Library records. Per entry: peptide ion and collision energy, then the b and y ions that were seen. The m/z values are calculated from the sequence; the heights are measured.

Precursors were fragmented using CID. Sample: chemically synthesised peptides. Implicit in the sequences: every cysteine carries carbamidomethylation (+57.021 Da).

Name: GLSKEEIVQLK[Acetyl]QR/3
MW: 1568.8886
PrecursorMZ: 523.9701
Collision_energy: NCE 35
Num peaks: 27
171.113 4 b2
175.119 6 y1
237.145 5 y3(2+)
293.687 15 y4(2+)
303.178 54 y2
357.716 43 y5(2+)
379.208 8 b7(2+)
386.240 7 b4
407.251 36 y6(2+)
428.742 72 b8(2+)
463.793 2 y7(2+)
473.283 100 y3
492.772 95 b9(2+)
515.282 17 b5
549.314 62 b10(2+)
586.367 84 y4
634.366 73 b11(2+)
644.325 7 b6
656.883 3 y10(2+)
698.396 27 b12(2+)
700.399 45 y11(2+)
714.426 84 y5
757.409 68 b7
813.494 5 y6
856.477 43 b8
984.536 21 b9
1097.620 2 b10

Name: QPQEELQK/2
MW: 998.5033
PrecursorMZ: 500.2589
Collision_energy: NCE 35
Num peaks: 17
147.113 11 y1
226.119 6 b2
259.153 5 y4(2+)
275.171 15 y2
323.674 1 y5(2+)
354.177 4 b3
387.703 25 y6(2+)
388.255 33 y3
436.230 10 y7(2+)
483.220 100 b4
517.298 43 y4
612.262 13 b5
646.341 38 y5
725.346 6 b6
774.399 6 y6
853.405 8 b7
871.452 3 y7

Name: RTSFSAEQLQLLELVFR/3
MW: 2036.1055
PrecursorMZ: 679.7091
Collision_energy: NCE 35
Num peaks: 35
258.156 2 b2
322.187 75 y2
388.737 1 y6(2+)
390.188 2 b7(2+)
421.256 52 y3
445.279 4 y7(2+)
454.217 4 b8(2+)
492.257 4 b4
509.308 3 y8(2+)
510.759 27 b9(2+)
534.340 37 y4
565.850 9 y9(2+)
574.788 35 b10(2+)
579.289 3 b5
629.880 6 y10(2+)
631.330 96 b11(2+)
650.326 6 b6
663.382 57 y5
687.872 8 b12(2+)
729.919 1 y12(2+)
752.394 48 b13(2+)
776.466 64 y6
779.368 8 b7
808.936 64 b14(2+)
846.970 1 y14(2+)
858.470 100 b15(2+)
889.551 36 y7
890.486 11 y15(2+)
907.427 13 b8
932.004 18 b16(2+)
1017.609 18 y8
1020.511 7 b9
1130.693 3 y9
1148.569 6 b10
1261.654 2 b11

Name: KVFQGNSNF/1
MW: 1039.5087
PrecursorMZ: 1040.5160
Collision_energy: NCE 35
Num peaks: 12
367.161 2 y3
375.239 2 b3
481.204 5 y4
503.298 17 b4
538.226 18 y5
560.319 15 b5
666.284 40 y6
674.362 24 b6
761.394 71 b7
813.353 87 y7
875.437 100 b8
912.421 11 y8

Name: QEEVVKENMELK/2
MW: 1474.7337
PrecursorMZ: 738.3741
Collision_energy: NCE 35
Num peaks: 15
260.197 33 y2
387.151 17 b3
520.280 50 y4
585.288 17 b5
609.824 67 y10(2+)
634.323 33 y5
665.321 33 b11(2+)
674.345 67 y11(2+)
763.365 67 y6
891.460 100 y7
990.529 83 y8
1089.597 33 y9
1216.551 33 b10
1218.640 33 y10
1329.635 17 b11